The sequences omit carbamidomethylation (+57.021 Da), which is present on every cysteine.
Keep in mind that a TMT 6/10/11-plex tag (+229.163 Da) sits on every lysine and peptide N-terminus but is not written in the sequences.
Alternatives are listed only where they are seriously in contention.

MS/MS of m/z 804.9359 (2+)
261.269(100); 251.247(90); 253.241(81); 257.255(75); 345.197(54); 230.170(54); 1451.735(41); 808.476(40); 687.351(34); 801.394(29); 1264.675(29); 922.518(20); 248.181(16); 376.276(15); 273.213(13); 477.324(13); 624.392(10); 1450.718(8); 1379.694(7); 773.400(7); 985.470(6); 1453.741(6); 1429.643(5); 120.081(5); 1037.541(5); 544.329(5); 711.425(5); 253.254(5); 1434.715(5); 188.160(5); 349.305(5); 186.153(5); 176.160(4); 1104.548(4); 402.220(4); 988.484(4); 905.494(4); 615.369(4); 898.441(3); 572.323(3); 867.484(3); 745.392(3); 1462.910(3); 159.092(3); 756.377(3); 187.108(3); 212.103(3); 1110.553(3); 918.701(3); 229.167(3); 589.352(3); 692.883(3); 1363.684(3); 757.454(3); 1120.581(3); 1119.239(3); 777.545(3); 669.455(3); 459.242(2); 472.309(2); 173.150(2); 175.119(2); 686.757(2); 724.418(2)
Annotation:
| m/z | ion |
|---|---|
| 376.276 | y1 |
| 477.324 | y2 |
| 624.392 | y3 |
| 711.425 | y4 |
| 808.476 | y5 |
| 922.518 | y6 |
| 1037.541 | y7 |
| 1264.675 | y10 |
| 345.197 | b1 |
| 402.220 | b2 |
| 459.242 | b3 |
| 572.323 | b4 |
| 687.351 | b5 |
| 801.394 | b6 |
| 898.441 | b7 |
| 985.470 | b8 |
| 905.494 | y6-NH3 |
| 544.329 | a4 |
| 773.400 | a6 |
| 120.081 | Imm-F |
| 230.170 | intact tag |
Best hit: N(deam)GGLDNPSFTK
Conf.: firm
Close rivals: none
Formula: C65[13C]8H115N15[15N]2O23; Mass error: +0.7 ppm; Share of listed intensity explained: 39%; Cleavages seen: 10 of 10; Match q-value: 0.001; Precursor neutral mass: 1607.857 Da

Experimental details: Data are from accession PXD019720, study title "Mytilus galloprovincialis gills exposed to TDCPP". The sample comes from Mytilus galloprovincialis. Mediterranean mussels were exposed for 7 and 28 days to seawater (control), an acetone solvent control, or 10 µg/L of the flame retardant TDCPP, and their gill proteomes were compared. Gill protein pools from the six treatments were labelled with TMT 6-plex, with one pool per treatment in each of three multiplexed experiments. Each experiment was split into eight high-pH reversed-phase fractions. The sample: run type: fraction series; material: gills; mixed conditions: control, solvent control (acetone) and TDCPP 10 µg/L at 7 and 28 days; extract: high pH reversed-phase peptide fraction; fraction: fraction 4. Enzymatic digestion was performed using trypsin. Which instrument? LTQ Orbitrap Elite.